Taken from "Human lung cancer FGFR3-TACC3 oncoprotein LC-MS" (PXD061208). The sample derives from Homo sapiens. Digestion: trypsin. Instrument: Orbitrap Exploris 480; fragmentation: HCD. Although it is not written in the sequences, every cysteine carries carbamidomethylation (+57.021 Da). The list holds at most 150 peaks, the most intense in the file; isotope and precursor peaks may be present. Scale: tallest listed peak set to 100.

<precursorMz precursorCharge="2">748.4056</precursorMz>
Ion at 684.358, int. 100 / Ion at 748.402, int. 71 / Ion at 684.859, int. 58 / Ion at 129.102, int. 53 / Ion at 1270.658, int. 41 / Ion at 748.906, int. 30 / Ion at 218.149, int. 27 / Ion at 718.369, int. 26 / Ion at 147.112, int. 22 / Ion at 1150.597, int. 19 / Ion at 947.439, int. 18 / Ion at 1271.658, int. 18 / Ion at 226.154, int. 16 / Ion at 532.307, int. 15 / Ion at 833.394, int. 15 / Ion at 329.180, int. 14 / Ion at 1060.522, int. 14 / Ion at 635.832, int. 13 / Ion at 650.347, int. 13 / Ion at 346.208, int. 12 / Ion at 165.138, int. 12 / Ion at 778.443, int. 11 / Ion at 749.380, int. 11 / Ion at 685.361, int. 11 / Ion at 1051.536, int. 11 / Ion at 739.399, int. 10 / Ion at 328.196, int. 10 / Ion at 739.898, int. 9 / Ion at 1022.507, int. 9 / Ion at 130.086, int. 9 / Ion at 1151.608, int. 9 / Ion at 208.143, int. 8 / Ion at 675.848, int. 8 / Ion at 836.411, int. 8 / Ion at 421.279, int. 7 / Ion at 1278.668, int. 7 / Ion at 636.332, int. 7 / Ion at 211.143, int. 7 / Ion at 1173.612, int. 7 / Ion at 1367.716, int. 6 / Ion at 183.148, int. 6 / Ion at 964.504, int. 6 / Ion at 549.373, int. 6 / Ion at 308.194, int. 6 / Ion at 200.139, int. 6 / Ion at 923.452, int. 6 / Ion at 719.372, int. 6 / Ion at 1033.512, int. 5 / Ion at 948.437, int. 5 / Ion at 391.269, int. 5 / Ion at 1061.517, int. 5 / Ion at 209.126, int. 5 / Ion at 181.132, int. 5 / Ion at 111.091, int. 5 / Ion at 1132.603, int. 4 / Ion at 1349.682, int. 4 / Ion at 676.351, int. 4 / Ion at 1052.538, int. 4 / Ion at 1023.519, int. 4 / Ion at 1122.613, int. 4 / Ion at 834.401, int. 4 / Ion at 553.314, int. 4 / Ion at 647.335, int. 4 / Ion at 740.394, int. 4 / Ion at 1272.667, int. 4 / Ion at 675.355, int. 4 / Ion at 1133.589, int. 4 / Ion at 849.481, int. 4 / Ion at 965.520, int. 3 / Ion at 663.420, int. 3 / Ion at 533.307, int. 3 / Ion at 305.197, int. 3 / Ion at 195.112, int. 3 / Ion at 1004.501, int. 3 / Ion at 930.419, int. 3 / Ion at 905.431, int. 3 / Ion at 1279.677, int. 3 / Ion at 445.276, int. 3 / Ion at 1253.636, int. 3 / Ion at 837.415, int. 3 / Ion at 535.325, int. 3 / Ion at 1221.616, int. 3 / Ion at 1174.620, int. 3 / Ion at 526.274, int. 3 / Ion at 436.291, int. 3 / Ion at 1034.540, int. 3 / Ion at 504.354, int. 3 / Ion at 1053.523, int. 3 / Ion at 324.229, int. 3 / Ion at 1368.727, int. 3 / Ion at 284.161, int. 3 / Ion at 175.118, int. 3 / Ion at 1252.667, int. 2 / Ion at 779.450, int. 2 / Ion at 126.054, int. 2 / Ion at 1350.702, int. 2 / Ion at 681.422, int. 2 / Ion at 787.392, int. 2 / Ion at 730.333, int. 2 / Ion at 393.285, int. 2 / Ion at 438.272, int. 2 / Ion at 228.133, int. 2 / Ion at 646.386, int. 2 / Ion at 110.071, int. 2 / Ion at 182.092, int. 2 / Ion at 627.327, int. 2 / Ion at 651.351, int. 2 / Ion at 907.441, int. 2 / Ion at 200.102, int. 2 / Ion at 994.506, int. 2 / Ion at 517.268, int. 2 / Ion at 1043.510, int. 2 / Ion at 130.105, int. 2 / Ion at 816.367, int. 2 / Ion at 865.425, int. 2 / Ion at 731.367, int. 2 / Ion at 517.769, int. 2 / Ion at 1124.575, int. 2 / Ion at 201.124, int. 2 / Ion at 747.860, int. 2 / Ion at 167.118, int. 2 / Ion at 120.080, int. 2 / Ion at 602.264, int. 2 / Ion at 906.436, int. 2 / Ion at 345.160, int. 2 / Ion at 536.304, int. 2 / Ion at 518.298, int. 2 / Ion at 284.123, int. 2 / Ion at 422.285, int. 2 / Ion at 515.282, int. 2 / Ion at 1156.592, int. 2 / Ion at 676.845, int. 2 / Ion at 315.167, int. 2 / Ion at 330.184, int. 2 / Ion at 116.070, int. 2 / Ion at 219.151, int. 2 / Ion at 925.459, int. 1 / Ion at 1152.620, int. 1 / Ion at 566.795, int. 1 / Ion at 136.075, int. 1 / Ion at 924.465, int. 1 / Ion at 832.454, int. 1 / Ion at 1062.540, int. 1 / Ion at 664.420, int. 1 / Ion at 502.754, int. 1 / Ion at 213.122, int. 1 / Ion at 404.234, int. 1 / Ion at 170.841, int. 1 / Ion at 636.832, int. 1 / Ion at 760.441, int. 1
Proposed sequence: KPPLLNN[Deamidated]ADSVQAK - near certain, 99%
Formula: C65H110N18O22 | Theoretical neutral mass: 1494.8042 Da | Precursor mass error: -5.1 ppm | Protein: Poly [ADP-ribose] polymerase 1 (PARP1, P09874) | Residues: 748-761 | Species: Homo sapiens | Neutral mass: 1494.797 Da | Residues whose order the peaks leave open: none
Labelled peaks: y1-H2O = 129.102, y1-NH3 = 130.086, y1-H2O M+1 = 130.105, y1 = 147.112, int. PP-CO = 167.118, int. PL-CO = 183.148, int. PP = 195.112, int. QA = 200.102, y2-H2O = 200.139, y2-NH3 = 201.124, b2-H2O = 208.143, b2-NH3 = 209.126, int. PL = 211.143, y2 = 218.149, y2 M+1 = 219.151, b2 = 226.154, int. LN = 228.133, b3-H2O = 305.197, int. PPL = 308.194, int. SVQ = 315.167, int. PLL = 324.229, y3-H2O = 328.196, y3-NH3 = 329.180, y3-NH3 M+1 = 330.184, y3 = 346.208, int. PPLL = 421.279, int. PPLL M+1 = 422.285, b4 = 436.291, int. PLLN = 438.272, y4 = 445.276, y5-NH3 = 515.282, b10-H2O^2+ = 517.268, b10-H2O^2+ M+1 = 517.769, b10^2+ = 526.274, y5 = 532.307, y5 M+1 = 533.307, int. PPLLN = 535.325, b5 = 549.373, b11-H2O^2+ = 566.795, y12-NH3^2+ = 627.327, y12^2+ = 635.832, y12^2+ M+1 = 636.332, y12^2+ M+2 = 636.832, b6-NH3 = 646.386, y6 = 647.335, int. PPLLNN[Deamidated] = 650.347, int. PPLLNN[Deamidated] M+1 = 651.351, b6 = 663.420, b6 M+1 = 664.420, b13^2+ = 675.355, y13-NH3^2+ = 675.848, y13-NH3^2+ M+1 = 676.351, y13^2+ = 684.358, y13^2+ M+1 = 684.859, y13^2+ M+2 = 685.361, y7 = 718.369, y7 M+1 = 719.372, p-H2O^2+ = 739.399, p-H2O^2+ M+1 = 739.898, p-H2O^2+ M+2 = 740.394, p^2+ = 748.402, p^2+ M+1 = 748.906, b7-H2O = 760.441, b7 = 778.443, b7 M+1 = 779.450, y8-NH3 = 816.367, b8-NH3 = 832.454, y8 = 833.394, y8 M+1 = 834.401, b8 = 849.481, y9-NH3 = 930.419, y9 = 947.439, y9 M+1 = 948.437, b9 = 964.504, b10 = 1051.536, b10 M+1 = 1052.538, y10 = 1060.522, y10 M+1 = 1061.517, a11 = 1122.613, b11-H2O = 1132.603, b11-NH3 = 1133.589, b11 = 1150.597, b11 M+1 = 1151.608, b11 M+2 = 1152.620, y11-NH3 = 1156.592, y11 = 1173.612, y11 M+1 = 1174.620, y12-NH3 = 1253.636, y12 = 1270.658, y12 M+1 = 1271.658, y12 M+2 = 1272.667, b12 = 1278.668, b12 M+1 = 1279.677, y13 = 1367.716, y13 M+1 = 1368.727